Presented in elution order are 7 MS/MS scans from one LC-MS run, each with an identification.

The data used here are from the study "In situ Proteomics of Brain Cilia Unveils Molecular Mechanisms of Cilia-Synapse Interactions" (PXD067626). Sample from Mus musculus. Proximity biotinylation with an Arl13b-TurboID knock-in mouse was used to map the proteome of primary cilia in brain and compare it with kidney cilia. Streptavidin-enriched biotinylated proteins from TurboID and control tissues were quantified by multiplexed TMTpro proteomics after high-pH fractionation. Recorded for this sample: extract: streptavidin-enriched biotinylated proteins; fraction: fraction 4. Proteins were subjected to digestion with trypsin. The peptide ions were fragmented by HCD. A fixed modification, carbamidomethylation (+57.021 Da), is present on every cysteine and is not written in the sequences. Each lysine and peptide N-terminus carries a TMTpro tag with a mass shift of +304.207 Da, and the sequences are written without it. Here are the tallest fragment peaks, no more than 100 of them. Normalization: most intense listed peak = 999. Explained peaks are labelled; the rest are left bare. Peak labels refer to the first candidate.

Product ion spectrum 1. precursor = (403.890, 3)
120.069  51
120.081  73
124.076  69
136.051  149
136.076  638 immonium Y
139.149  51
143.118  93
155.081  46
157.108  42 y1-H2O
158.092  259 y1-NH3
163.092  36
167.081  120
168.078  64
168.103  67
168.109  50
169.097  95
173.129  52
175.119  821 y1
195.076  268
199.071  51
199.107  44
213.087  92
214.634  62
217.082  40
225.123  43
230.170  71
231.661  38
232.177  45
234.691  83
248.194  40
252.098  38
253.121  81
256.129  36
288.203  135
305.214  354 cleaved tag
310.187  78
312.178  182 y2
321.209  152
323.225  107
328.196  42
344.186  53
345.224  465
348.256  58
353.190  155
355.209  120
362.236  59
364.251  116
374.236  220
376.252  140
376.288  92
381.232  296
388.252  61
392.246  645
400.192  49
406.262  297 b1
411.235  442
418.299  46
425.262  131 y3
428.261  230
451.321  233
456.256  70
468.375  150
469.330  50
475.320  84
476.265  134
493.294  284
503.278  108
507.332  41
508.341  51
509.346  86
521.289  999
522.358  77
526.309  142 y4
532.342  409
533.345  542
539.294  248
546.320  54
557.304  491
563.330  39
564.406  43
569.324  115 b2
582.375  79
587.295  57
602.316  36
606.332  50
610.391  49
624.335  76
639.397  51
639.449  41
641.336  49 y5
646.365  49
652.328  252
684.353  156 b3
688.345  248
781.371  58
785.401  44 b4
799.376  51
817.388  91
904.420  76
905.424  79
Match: TYDTLHR
Reliability: 98%

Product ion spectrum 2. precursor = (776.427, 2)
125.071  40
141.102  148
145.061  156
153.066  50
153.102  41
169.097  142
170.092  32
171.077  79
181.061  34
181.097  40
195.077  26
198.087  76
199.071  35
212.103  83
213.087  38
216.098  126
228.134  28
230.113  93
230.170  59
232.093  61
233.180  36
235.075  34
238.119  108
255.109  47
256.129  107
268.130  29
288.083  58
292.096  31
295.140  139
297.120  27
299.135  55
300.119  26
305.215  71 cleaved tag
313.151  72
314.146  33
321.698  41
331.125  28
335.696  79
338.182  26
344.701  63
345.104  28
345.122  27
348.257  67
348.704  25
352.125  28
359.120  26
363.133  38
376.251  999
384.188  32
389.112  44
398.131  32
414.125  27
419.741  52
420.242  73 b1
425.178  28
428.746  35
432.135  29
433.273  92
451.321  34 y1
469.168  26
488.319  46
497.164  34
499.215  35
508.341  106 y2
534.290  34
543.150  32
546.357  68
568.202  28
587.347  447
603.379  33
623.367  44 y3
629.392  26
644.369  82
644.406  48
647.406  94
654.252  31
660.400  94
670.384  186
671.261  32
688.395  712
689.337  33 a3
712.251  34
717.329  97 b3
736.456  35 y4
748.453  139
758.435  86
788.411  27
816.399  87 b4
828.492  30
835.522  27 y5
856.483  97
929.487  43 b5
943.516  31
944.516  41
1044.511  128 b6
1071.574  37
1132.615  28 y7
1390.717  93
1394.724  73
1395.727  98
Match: DCHVIDGK
Reliability: 90%

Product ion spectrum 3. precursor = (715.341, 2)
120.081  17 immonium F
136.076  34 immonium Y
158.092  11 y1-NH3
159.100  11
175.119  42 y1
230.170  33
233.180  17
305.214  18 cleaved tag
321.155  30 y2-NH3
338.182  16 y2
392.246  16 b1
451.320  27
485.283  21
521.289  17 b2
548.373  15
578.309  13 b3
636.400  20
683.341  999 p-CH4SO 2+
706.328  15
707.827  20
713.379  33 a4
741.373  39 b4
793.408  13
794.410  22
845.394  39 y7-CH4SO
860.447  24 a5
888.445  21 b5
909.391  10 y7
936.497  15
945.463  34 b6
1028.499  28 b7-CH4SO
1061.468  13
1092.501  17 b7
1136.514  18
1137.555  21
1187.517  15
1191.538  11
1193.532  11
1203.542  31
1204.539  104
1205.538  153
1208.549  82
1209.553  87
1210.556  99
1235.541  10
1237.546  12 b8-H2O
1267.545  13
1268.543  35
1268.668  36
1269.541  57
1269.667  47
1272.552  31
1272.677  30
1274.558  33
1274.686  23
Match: SEGYFGM(ox)YR
Reliability: 90%

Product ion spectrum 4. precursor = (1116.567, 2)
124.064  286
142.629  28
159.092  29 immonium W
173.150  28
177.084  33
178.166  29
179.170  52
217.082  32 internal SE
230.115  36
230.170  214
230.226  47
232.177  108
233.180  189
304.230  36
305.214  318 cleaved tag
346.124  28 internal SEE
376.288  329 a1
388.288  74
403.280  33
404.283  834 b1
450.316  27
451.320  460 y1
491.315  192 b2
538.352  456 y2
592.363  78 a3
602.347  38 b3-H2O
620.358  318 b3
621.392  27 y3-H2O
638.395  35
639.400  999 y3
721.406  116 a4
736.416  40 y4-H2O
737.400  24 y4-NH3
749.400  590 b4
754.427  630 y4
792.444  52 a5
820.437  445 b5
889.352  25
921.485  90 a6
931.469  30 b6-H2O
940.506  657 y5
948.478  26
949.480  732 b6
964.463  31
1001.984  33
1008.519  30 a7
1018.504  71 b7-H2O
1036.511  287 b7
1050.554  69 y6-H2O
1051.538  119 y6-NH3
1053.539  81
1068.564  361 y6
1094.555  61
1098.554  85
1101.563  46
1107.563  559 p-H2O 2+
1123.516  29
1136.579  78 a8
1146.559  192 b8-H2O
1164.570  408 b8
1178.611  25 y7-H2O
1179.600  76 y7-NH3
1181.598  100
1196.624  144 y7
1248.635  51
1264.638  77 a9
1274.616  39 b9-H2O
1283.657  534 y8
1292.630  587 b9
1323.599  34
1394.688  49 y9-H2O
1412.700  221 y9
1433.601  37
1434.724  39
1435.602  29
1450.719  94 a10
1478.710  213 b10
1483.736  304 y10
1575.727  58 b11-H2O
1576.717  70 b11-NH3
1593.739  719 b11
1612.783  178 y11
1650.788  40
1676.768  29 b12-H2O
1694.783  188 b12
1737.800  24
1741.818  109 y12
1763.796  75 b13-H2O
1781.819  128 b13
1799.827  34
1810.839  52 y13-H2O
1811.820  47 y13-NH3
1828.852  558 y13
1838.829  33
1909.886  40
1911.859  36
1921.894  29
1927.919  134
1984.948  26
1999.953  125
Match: VSEEAESQQWDTSK
Reliability: 99%

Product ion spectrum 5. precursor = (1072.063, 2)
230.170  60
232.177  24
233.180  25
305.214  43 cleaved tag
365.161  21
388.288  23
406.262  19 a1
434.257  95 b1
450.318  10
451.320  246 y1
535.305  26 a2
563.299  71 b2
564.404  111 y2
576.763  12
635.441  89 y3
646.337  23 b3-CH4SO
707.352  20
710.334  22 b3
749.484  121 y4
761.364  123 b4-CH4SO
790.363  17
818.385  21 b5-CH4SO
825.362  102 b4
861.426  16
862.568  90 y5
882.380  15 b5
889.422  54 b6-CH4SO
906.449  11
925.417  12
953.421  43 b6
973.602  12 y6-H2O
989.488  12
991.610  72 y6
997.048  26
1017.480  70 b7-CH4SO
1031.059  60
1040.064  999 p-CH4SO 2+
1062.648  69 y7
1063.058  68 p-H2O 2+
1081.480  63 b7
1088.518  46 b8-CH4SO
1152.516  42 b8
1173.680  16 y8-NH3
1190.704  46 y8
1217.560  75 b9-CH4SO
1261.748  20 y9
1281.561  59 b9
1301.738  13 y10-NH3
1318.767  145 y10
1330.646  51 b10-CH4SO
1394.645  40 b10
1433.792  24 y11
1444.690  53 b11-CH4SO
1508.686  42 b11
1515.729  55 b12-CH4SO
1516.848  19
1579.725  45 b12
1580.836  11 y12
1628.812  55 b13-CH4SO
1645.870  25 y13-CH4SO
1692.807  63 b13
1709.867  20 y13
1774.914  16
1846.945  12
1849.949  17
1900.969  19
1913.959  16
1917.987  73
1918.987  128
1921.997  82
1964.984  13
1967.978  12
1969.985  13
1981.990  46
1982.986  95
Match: EEM(ox)DGAQAELNALK
Reliability: 99%

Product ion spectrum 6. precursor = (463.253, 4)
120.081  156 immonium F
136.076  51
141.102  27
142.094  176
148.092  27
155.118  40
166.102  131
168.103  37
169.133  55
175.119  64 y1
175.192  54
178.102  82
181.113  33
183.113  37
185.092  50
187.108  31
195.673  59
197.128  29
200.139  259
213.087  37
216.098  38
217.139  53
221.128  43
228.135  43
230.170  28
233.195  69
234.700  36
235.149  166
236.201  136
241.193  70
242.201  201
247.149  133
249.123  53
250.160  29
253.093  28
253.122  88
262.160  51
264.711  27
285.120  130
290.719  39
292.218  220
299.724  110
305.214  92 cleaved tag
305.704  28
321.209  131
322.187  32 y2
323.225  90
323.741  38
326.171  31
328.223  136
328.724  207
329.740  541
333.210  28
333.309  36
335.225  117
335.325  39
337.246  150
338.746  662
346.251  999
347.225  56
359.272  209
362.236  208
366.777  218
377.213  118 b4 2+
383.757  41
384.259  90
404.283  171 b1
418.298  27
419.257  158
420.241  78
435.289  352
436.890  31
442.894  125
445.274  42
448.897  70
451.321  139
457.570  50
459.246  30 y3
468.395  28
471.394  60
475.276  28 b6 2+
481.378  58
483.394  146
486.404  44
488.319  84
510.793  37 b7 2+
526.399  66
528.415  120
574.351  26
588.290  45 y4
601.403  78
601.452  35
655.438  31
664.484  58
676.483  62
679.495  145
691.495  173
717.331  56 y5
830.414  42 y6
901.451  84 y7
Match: VPHDPVALEEHFR
Reliability: 90%

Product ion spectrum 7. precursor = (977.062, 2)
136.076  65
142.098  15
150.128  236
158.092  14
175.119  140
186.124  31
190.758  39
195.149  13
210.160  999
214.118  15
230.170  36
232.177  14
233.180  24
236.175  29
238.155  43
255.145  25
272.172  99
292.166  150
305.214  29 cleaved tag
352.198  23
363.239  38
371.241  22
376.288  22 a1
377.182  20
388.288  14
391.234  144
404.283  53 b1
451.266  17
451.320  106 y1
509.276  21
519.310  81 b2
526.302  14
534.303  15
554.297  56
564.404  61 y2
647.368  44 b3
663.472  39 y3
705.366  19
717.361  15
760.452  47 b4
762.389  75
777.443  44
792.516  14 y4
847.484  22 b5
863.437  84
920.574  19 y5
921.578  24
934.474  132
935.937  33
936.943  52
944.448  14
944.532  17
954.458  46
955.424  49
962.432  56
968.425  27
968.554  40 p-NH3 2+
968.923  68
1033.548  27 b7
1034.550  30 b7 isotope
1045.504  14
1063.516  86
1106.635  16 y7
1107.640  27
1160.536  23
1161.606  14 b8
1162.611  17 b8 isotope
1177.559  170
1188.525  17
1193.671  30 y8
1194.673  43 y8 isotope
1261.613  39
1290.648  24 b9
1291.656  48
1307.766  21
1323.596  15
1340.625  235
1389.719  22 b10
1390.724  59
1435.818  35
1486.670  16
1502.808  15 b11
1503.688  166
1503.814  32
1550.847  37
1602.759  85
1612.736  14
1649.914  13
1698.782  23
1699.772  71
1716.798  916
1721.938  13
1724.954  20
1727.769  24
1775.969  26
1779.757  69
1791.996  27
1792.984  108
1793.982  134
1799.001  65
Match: VDQLSGEQEVLK
Reliability: 90%